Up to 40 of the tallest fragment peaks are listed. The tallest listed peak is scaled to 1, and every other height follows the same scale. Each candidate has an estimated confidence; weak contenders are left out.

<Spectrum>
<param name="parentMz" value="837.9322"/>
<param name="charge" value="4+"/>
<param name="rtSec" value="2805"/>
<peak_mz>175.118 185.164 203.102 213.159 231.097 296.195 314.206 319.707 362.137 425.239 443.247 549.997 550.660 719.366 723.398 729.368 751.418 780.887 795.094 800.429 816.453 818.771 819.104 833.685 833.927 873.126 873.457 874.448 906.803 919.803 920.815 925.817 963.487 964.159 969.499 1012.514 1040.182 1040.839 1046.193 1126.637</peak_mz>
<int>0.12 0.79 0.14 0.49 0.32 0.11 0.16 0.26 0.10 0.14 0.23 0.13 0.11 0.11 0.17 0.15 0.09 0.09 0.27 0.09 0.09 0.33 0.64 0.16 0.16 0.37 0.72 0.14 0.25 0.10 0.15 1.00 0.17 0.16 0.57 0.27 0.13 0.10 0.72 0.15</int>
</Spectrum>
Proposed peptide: LVTEMGTYATQSALSSSRPTKKEEDRPPLR
Probability correct: 0.90
Alternatives: none close
Calculated monoisotopic mass: 3347.7144 Da; Precursor error: -4.4 ppm; Intensity explained: 78%; Residues the ladder does not order: L1-V2, T10-D25, R26-L29
Peaks accounted for: 175.118: y1, 319.707: y5^2, 795.094: y21^3, 818.771: y22^3, 873.126: y23^3, 906.803: y24^3, 925.817: y25^3, 969.499: y26^3, 1012.514: y27^3, 1046.193: y28^3, 213.159: b2, 314.206: b3, 443.247: b4, 296.195: b3-H2O, 425.239: b4-H2O, 185.164: a2, 833.685: parent-NH3^4, 203.102: internal-TE-CO, 231.097: internal-TE, 362.137: internal-TEM, 819.104: y22^3+i, 873.457: y23^3+i

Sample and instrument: Derived from Homo sapiens. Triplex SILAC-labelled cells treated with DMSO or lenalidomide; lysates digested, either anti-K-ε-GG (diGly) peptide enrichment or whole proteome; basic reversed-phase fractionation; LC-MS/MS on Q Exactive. Sample conditions: extract: whole proteome; method: triplex SILAC (light/medium/heavy), basic reversed-phase fractionation, Q Exactive; silac mix: light lenalidomide 1 uM, medium lenalidomide 10 uM, heavy DMSO; fraction: 16. The peptides result from digestion with trypsin. The fragmentation method was HCD.